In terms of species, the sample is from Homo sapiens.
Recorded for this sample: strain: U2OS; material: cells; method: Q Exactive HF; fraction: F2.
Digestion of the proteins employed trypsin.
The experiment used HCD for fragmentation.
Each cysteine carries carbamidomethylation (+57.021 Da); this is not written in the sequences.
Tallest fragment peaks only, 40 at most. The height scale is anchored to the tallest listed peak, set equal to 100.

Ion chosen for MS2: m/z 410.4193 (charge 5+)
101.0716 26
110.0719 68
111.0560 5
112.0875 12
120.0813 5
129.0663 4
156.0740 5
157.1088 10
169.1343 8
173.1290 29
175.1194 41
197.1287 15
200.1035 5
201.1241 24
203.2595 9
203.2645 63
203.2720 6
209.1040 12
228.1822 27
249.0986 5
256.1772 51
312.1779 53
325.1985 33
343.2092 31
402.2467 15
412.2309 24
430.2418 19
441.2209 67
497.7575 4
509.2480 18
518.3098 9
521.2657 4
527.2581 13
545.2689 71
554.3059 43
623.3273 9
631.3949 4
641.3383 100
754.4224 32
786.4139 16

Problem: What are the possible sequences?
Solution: RVSSDLQHATAQLSLEHR - confident

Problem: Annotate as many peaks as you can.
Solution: 641.34 is y5 | 545.27 is b5 | 110.07 is immonium H | 441.22 is y3 | 312.18 is y2 | 256.18 is b2 | 554.31 is y4 | 175.12 is y1 | 325.20 is b3-H2O | 754.42 is y6 | 343.21 is b3 | 173.13 is internal-LS-CO | 228.18 is a2 | 101.07 is immonium Q | 412.23 is b4-H2O | 201.12 is internal-LS | 430.24 is b4 | 786.41 is b7 | 402.25 is a4 | 527.26 is b5-H2O | 209.10 is internal-HA | 112.09 is immonium R-NH3 | 157.11 is y1-H2O | 623.33 is y5-H2O | 200.10 is internal-AQ | 497.76 is b9(2+)

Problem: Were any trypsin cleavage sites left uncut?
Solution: Total missed: 1 (after R1).

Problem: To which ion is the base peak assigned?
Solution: Identity of m/z 641.3383: y5 - the last 5 residues (SLEHR), charge 1+.